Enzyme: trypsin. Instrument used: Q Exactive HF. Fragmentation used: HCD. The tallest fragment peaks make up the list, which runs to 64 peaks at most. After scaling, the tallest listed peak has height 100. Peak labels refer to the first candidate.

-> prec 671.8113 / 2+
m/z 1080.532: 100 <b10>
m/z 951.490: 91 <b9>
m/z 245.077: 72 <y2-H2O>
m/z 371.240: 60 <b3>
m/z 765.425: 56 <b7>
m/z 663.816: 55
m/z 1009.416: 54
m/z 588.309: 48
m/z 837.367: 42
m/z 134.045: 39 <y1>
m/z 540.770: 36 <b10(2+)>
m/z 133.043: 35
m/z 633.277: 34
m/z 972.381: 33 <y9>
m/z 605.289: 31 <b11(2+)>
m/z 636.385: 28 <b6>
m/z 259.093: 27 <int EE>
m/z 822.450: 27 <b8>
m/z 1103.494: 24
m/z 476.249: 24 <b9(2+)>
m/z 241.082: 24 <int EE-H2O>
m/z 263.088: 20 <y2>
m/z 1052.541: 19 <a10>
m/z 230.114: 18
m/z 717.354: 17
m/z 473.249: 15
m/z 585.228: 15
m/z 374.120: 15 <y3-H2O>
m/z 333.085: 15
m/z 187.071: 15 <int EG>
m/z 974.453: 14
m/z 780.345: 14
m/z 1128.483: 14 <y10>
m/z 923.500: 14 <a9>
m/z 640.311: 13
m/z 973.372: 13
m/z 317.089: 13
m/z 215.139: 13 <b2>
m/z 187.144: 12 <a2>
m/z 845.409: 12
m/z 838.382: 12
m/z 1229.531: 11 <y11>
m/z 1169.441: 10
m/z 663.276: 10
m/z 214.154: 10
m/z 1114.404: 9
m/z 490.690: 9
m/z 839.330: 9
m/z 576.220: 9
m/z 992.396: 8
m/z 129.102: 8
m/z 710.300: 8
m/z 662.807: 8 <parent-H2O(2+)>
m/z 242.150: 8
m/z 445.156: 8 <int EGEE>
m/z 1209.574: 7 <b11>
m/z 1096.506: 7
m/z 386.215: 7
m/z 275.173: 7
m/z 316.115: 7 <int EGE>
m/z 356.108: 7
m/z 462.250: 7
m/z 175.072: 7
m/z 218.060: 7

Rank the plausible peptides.
* ITRPPAEGEEED, probability 0.99

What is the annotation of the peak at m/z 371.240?
The peak at m/z 371.240 is the ion b3, which here means the first 3 residues (ITR), charge 1+.

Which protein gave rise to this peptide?
Twinfilin-1 (F2P81_006528, A0A6A4T9P5), residues 450 to 461; it is shared, with other genes numbering 2.

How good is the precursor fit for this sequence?
The calculated m/z comes out at 671.8097, for an error of +2.4 ppm.

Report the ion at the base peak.
The ion b10 accounts for m/z 1080.532: the first 10 residues (ITRPPAEGEE), charge 1+.